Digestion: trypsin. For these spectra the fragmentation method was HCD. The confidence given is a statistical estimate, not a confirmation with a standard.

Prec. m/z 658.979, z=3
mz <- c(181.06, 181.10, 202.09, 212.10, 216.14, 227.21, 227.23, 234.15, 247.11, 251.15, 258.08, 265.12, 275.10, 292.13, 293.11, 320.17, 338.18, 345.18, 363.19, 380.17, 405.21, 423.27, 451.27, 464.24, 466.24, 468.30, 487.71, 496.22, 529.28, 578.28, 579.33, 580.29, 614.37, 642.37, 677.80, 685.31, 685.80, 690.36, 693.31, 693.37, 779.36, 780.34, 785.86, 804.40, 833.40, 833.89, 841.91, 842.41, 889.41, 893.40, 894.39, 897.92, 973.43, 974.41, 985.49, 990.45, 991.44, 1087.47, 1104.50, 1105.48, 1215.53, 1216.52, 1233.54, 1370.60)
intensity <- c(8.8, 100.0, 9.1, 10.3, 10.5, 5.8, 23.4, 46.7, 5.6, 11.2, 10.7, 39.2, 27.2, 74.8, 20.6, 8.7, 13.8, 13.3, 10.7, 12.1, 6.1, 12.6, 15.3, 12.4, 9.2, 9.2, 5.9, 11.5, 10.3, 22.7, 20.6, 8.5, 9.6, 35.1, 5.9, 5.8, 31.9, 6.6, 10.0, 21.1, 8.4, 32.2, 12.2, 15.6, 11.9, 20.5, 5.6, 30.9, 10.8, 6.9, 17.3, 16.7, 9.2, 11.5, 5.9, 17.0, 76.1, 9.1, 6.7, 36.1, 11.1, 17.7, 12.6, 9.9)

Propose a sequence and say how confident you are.
YQLSIHQNPNSN(deam)NTESK
Confidence: highly likely, 90%
Other contenders: YQLSIHQNPNSNN(deam)TESK (less likely, 5%)
The site of the modification is ambiguous.

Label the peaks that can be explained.
212.10: int NP | 216.14: y2-H2O | 234.15: y2 | 251.15: int IH | 275.10: b2-NH3 | 292.13: b2 | 320.17: int SIH-H2O | 338.18: int SIH | 345.18: y3-H2O | 363.19: y3 | 380.17: int HQN | 405.21: b3 | 451.27: int LSIH | 464.24: y4 | 466.24: int SIHQ | 487.71: y9-NH3^2 | 496.22: y9^2 | 578.28: y5 | 685.80: y12^2 | 693.31: y6 | 780.34: y7 | 785.86: y14^2 | 833.40: y15-H2O^2 | 833.89: y15-NH3^2 | 842.41: y15^2 | 894.39: y8 | 897.92: y16-NH3^2 | 973.43: y9-H2O | 974.41: y9-NH3 | 991.44: y9 | 1087.47: y10-H2O | 1105.48: y10 | 1215.53: y11-H2O | 1216.52: y11-NH3 | 1233.54: y11 | 1370.60: y12

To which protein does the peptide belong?
Sodium/potassium-transporting ATPase subunit alpha (atp1a1a.1, Q9DGL6), residues 491 to 507.